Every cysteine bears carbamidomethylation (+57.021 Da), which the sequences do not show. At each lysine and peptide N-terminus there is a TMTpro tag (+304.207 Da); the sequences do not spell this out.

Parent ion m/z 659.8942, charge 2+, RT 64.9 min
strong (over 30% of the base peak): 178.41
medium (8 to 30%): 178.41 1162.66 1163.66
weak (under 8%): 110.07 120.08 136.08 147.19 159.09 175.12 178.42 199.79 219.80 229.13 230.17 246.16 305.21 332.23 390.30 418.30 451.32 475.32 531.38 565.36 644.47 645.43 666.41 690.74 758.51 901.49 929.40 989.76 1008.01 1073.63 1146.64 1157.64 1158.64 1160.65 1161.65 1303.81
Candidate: no confident match

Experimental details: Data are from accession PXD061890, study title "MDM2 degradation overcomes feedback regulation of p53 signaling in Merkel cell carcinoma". The sample originates from Homo sapiens. Proteolysis: trypsin. The instrument was Orbitrap Fusion Lumos, and the fragmentation method was HCD.